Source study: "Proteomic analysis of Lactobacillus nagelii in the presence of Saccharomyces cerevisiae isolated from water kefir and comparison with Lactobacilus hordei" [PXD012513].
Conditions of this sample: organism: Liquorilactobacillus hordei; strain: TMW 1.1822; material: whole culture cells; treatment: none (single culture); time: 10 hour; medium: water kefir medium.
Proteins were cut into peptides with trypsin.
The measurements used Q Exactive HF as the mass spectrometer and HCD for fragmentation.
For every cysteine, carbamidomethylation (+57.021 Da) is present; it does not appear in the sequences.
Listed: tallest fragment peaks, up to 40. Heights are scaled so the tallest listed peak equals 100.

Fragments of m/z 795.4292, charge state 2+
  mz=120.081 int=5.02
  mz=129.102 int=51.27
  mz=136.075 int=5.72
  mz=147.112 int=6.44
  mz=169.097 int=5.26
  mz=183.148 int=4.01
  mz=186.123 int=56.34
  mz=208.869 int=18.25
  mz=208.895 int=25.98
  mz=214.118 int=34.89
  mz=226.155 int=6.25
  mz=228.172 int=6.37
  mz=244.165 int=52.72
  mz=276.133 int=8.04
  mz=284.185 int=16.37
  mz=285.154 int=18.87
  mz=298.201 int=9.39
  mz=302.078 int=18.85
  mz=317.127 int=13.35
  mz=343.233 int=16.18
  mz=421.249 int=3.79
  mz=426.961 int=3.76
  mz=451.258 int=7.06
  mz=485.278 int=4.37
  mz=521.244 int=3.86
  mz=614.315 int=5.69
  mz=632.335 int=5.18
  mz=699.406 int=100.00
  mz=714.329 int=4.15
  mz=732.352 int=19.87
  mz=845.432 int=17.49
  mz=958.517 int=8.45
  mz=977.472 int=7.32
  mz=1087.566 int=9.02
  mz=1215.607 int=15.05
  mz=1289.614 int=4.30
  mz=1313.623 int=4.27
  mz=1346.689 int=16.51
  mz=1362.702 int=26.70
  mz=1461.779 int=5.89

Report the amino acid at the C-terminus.
K (lysine).

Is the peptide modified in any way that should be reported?
No, there is none to report.

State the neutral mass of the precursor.
Computed: 1588.844 Da. Method: (m/z − 1.00728) × 2.

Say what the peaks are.
ion	m/z
y2	244.17
y1-H2O	129.10
y12	1362.70
y7	732.35
y8	845.43
b12	1346.69
y11	1215.61
y10	1087.57
y9	958.52
y1	147.11
b2	228.17
y2-H2O	226.16
y13	1461.78
b5	632.34
F immonium	120.08
b4-H2O	485.28
y7-H2O	714.33
b7-NH3²⁺	421.25

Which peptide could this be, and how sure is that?
KVFQEIITNGSEPK
Posterior probability: 99%